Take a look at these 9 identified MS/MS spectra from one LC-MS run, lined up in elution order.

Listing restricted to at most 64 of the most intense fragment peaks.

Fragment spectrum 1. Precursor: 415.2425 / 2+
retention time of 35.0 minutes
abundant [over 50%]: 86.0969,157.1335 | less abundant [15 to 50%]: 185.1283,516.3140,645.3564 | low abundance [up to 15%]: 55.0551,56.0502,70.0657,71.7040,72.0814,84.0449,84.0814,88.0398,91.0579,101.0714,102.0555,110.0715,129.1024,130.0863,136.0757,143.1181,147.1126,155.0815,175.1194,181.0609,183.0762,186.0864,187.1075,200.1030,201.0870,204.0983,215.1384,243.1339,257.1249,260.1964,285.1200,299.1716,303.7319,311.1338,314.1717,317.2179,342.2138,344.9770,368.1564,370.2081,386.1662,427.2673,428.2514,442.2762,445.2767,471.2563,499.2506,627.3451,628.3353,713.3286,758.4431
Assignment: ALEAQGIK
Probability correct: 99%
Molecular formula: C36H64N10O12
Species: Fructobacillus tropaeoli
Order not shown by the fragments: none
Marked peaks: {"y1": 147.1126, "y2": 260.1964, "y3": 317.2179, "y4": 445.2767, "y5": 516.3140, "y6": 645.3564, "y7": 758.4431, "b2": 185.1283, "b3": 314.1717, "y1-H2O": 129.1024, "y1-NH3": 130.0863, "y4-H2O": 427.2673, "y4-NH3": 428.2514, "y6-H2O": 627.3451, "y6-NH3": 628.3353, "a2": 157.1335, "internal EA-H2O": 183.0762, "internal QG": 186.0864, "internal AQ": 200.1030, "internal EA": 201.0870, "internal LE-CO": 215.1384, "internal LE": 243.1339, "internal AQG": 257.1249, "internal QGI": 299.1716, "internal AQGI": 370.2081, "internal EAQG": 386.1662, "Imm-E-H2O": 84.0449, "Imm-K-NH3": 84.0814, "Imm-L/I": 86.0969, "Imm-Q": 101.0714, "Imm-E": 102.0555}

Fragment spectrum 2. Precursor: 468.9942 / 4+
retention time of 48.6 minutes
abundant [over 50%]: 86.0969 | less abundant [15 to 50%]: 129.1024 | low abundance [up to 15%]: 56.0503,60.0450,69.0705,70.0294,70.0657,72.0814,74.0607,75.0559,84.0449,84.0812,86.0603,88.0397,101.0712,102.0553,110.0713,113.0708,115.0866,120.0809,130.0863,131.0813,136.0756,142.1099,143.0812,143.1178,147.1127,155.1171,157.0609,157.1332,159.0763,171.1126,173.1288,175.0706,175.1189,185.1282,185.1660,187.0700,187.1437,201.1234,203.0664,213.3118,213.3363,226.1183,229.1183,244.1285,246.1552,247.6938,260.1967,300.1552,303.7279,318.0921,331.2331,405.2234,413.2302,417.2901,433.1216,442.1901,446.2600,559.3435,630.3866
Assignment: LSDDDKKPTQDALDALK
Probability correct: 90%
Molecular formula: C79H133N21O31
Species: Fructobacillus tropaeoli
Order not shown by the fragments: L1-S2, D3-D11
Marked peaks: {"y1": 147.1127, "y1++": 74.0607, "y2": 260.1967, "y3": 331.2331, "y4": 446.2600, "y5": 559.3435, "y6": 630.3866, "b2": 201.1234, "y1-H2O": 129.1024, "y1-NH3": 130.0863, "a2": 173.1288, "internal AL-CO": 157.1332, "internal DA-CO": 159.0763, "internal SD-CO": 175.0706, "internal AL": 185.1282, "internal DA": 187.0700, "internal SD": 203.0664, "internal LD": 229.1183, "internal DK": 244.1285, "internal DAL": 300.1552, "internal SDD": 318.0921, "internal SDDD": 433.1216, "internal PTQD": 442.1901, "Imm-S": 60.0450, "Imm-P": 70.0657, "Imm-Q-NH3": 84.0449, "Imm-K-NH3": 84.0812, "Imm-L/I": 86.0969, "Imm-D": 88.0397, "Imm-Q": 101.0712}

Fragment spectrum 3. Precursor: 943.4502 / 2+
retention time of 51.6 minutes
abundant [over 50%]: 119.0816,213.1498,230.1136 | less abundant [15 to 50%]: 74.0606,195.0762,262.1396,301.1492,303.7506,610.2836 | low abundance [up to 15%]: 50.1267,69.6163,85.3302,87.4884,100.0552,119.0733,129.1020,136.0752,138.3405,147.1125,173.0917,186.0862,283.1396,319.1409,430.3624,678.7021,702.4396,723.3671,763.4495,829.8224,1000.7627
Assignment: TQATDGYNALQLGYQDK
Probability correct: 90%
Molecular formula: C81H124N22O30
Species: Fructobacillus tropaeoli
Order not shown by the fragments: T1-Q2, T4-Q11, G13-Q15
Marked peaks: {"y1": 147.1125, "y2": 262.1396, "y5": 610.2836, "y6": 723.3671, "b2": 230.1136, "b3": 301.1492, "y1-H2O": 129.1020, "b3-H2O": 283.1396, "a1": 74.0606, "internal AT": 173.0917, "internal NA": 186.0862, "Imm-Y": 136.0752}

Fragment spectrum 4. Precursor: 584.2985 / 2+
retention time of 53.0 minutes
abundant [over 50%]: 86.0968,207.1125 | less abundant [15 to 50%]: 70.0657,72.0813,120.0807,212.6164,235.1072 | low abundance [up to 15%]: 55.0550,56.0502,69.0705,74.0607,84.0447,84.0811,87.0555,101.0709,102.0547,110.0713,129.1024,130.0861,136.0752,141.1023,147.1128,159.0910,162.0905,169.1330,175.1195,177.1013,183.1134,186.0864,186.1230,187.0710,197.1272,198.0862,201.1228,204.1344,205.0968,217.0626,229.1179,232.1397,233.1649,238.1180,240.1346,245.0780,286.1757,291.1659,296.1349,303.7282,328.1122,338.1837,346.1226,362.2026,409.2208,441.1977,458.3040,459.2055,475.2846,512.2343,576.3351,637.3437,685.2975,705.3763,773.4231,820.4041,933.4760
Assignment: SFIDETLASGK
Probability correct: 99%
Molecular formula: C51H82N12O19
Species: Fructobacillus tropaeoli
Order not shown by the fragments: S1-F2
Marked peaks: {"y1": 147.1128, "y2": 204.1344, "y3": 291.1659, "y4": 362.2026, "y5": 475.2846, "y6": 576.3351, "y7": 705.3763, "y8": 820.4041, "b2": 235.1072, "y1-H2O": 129.1024, "y1-NH3": 130.0861, "y2-H2O": 186.1230, "a2": 207.1125, "internal ID-CO": 201.1228, "internal ID": 229.1179, "internal DE": 245.0780, "internal TLA": 286.1757, "internal DET-H2O": 328.1122, "internal DET": 346.1226, "internal IDET": 459.2055, "Imm-T": 74.0607, "Imm-E-H2O": 84.0447, "Imm-K-NH3": 84.0811, "Imm-L/I": 86.0968, "Imm-E": 102.0547, "Imm-F": 120.0807}

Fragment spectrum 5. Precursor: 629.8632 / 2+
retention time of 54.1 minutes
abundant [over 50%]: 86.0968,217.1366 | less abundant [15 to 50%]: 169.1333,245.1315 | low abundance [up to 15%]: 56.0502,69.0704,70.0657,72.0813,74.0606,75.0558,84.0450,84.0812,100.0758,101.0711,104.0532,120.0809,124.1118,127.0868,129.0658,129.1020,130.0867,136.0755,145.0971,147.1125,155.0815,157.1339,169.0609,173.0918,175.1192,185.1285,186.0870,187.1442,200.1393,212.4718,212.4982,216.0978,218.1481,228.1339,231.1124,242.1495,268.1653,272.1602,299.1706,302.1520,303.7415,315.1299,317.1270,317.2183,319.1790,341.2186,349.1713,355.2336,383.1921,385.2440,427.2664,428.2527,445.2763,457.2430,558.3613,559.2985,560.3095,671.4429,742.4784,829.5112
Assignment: IMGQSAILQVAK
Probability correct: 99%
Molecular formula: C55H99N15O16S
Species: Fructobacillus tropaeoli
Order not shown by the fragments: I1-M2
Marked peaks: {"y1": 147.1125, "y2": 218.1481, "y3": 317.2183, "y4": 445.2763, "y5": 558.3613, "y6": 671.4429, "y7": 742.4784, "y8": 829.5112, "b2": 245.1315, "b3": 302.1520, "y1-H2O": 129.1020, "y1-NH3": 130.0867, "y2-H2O": 200.1393, "y4-H2O": 427.2664, "y4-NH3": 428.2527, "a2": 217.1366, "internal AI-CO": 157.1339, "internal AI": 185.1285, "internal GQ": 186.0870, "internal QS": 216.0978, "internal QV": 228.1339, "internal LQ": 242.1495, "internal SAI": 272.1602, "internal QVA": 299.1706, "internal MGQ": 317.1270, "internal LQV": 341.2186, "internal ILQ": 355.2336, "internal SAIL": 385.2440, "Imm-V": 72.0813, "Imm-Q-NH3": 84.0450, "Imm-K-NH3": 84.0812, "Imm-L/I": 86.0968, "Imm-Q": 101.0711, "Imm-M": 104.0532}

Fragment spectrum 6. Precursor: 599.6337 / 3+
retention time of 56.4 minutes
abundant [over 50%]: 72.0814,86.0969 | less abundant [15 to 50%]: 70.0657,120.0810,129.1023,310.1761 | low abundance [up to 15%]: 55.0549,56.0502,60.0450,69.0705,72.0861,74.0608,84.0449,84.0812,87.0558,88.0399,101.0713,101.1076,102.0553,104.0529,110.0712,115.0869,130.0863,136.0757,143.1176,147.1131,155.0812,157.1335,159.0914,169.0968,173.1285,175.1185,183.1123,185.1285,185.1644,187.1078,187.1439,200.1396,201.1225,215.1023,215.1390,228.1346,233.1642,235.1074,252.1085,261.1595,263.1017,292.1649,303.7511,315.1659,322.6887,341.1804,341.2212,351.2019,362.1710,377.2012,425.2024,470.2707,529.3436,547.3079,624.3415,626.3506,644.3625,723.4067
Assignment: VDFIAANHIEYVDYK
Probability correct: 90%
Molecular formula: C84H121N19O25
Species: Fructobacillus tropaeoli
Order not shown by the fragments: V1-D2, I4-V12
Marked peaks: {"y1": 147.1131, "y1++": 74.0608, "y2": 310.1761, "y3": 425.2024, "b2": 215.1023, "b3": 362.1710, "y1-H2O": 129.1023, "y1-NH3": 130.0863, "y2-H2O": 292.1649, "a2": 187.1078, "internal IA-CO": 157.1335, "internal IA": 185.1285, "internal FI-CO": 233.1642, "internal DF-CO": 235.1074, "internal NH": 252.1085, "internal FI": 261.1595, "internal DF": 263.1017, "Imm-V": 72.0814, "Imm-E-H2O": 84.0449, "Imm-K-NH3": 84.0812, "Imm-L/I": 86.0969, "Imm-N": 87.0558, "Imm-D": 88.0399, "Imm-K": 101.1076, "Imm-E": 102.0553, "Imm-H": 110.0712, "Imm-F": 120.0810, "Imm-Y": 136.0757}
Probably co-isolated: KGVNAPGVSINLPGITEK [z=3] - y3 377.2012, b5 470.2707, y5 547.3079, y6 644.3625

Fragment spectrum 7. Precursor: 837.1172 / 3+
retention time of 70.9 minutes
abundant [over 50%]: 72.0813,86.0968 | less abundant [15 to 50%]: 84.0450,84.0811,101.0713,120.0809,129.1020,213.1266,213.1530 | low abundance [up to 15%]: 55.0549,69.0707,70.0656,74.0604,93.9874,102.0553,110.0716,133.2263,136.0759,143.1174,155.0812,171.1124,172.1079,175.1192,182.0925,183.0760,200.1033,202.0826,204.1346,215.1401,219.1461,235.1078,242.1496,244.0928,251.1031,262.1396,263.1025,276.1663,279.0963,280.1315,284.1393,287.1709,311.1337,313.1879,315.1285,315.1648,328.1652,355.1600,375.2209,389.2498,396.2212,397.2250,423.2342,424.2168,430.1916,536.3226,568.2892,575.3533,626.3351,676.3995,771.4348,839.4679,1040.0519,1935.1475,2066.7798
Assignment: QAGALLKEEGLVFDQAYTSVLTR
Probability correct: 90%
Molecular formula: C112H181N29O36
Species: Fructobacillus tropaeoli
Order not shown by the fragments: Q1-A2, G3-A4, L5-A16, S19-V20
Marked peaks: {"y1": 175.1192, "y2": 276.1663, "y3": 389.2498, "y5": 575.3533, "y6": 676.3995, "y7": 839.4679, "b2": 200.1033, "b4": 328.1652, "y10-H2O++": 568.2892, "b2-H2O": 182.0925, "b2-NH3": 183.0760, "b4-NH3": 311.1337, "b5-H2O": 423.2342, "b5-NH3": 424.2168, "b6-H2O": 536.3226, "a1": 101.0713, "a2": 172.1079, "internal GL-CO": 143.1174, "internal GL": 171.1124, "internal LT": 215.1401, "internal AY": 235.1078, "internal GAL": 242.1496, "internal DQ": 244.0928, "internal FD": 263.1025, "internal AGAL": 313.1879, "internal DQA": 315.1285, "Imm-V": 72.0813, "Imm-T": 74.0604, "Imm-E-H2O": 84.0450, "Imm-K-NH3": 84.0811, "Imm-L/I": 86.0968, "Imm-E": 102.0553, "Imm-F": 120.0809, "Imm-Y": 136.0759}

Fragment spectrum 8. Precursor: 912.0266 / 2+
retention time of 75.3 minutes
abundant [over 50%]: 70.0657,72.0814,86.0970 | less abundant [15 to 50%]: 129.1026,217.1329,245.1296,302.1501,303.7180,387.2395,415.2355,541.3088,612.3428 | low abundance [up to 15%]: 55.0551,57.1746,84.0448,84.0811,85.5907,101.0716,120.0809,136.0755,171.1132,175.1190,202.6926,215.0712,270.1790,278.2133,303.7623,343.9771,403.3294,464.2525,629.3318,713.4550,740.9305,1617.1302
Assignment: LGVPFGIVDLSLAPTPAR
Probability correct: 90%
Molecular formula: C85H139N21O23
Order not shown by the fragments: L1-G2, P4-L12, P14-A17
Marked peaks: {"y1": 175.1190, "y5": 541.3088, "y6": 612.3428, "b2": 171.1132, "b3": 270.1790, "internal PF-CO": 217.1329, "internal PF": 245.1296, "internal PFG": 302.1501, "internal PFGI": 415.2355, "internal PFGIVD": 629.3318, "Imm-P": 70.0657, "Imm-V": 72.0814, "Imm-L/I": 86.0970, "Imm-F": 120.0809}

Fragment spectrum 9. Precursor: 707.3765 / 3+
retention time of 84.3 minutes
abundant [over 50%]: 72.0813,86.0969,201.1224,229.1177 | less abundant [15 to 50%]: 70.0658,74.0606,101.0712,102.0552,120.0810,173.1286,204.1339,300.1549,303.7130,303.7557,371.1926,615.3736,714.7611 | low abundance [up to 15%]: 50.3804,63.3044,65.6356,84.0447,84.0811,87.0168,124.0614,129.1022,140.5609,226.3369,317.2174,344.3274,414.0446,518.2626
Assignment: DLAAFIEEESTVTVAQVIGK
Probability correct: 90%
Molecular formula: C94H154N22O33
Species: Fructobacillus tropaeoli
Order not shown by the fragments: D1-L2, I6-V17
Marked peaks: {"y1++": 74.0606, "y2": 204.1339, "y3": 317.2174, "b2": 229.1177, "b3": 300.1549, "b4": 371.1926, "b5": 518.2626, "y1-H2O": 129.1022, "a2": 201.1224, "Imm-V": 72.0813, "Imm-E-H2O": 84.0447, "Imm-K-NH3": 84.0811, "Imm-L/I": 86.0969, "Imm-Q": 101.0712, "Imm-E": 102.0552, "Imm-F": 120.0810}

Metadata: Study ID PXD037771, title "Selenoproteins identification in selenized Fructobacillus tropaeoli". Origin (species): Fructobacillus tropaeoli. Cell-free extract separated by SEC (Superdex 200) with ICP-MS detection of Se; main peak collected, reduced (DTT), alkylated (iodoacetamide), trypsin digested on filter; nanoLC C18 90 min gradient, Q Exactive HF MS/MS. Experimental condition: strain: CRL 2034; material: cell-free extract; medium: MRSf; time: 24 h growth; extract: size-exclusion chromatography selenium peak fraction, trypsin digest. Digestion was done with trypsin. Tandem mass spectra were obtained on Q Exactive HF by means of HCD fragmentation.